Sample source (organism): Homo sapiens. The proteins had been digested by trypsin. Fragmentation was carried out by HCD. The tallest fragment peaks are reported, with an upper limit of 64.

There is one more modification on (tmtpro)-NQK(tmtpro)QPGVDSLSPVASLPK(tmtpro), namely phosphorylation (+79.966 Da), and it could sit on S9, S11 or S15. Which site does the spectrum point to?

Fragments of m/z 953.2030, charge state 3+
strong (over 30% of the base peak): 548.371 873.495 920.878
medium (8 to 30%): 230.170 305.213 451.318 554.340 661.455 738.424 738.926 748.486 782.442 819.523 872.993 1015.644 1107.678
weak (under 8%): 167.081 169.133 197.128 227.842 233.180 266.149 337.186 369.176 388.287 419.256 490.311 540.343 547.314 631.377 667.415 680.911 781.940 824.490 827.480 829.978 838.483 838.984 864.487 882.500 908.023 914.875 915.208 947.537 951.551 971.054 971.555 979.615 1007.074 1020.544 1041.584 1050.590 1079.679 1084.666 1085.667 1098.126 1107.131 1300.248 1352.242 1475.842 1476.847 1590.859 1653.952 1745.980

When tested against b9^2 at 781.940 and b10^2 at 838.483, the placement at S11 holds and the placement at S9 does not. A fit to y4 at 748.486, y5 at 819.523 and y7 at 1015.644 is obtained with S11 and not with S15. The modification resides on S11; written in full, (tmtpro)-NQK(tmtpro)QPGVDSLS(ph)PVASLPK(tmtpro).

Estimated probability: 99%
Annotation: 548.371 y2; 873.495 b11-H3PO4^2 isotope; 738.926 b8^2 isotope; 872.993 b11-H3PO4^2; 554.340 b4^2; 819.523 y5; 1107.678 b4; 738.424 b8^2; 748.486 y4; 1015.644 y7; 305.213 tag ion; 661.455 y3; 451.318 y1; 782.442 b9^2 isotope; 979.615 b3; 419.256 b1; 838.984 b10^2 isotope; 781.940 b9^2; 680.911 b7^2; 631.377 b6^2; 547.314 b2; 169.133 int. PV-CO; 1476.847 b8 isotope; 838.483 b10^2; 1475.842 b8; 1085.667 y8-H3PO4 isotope; 490.311 b3^2; 971.054 b13-H3PO4^2; 369.176 int. PGVD; 197.128 int. PV; 1084.666 y8-H3PO4; 1079.679 a4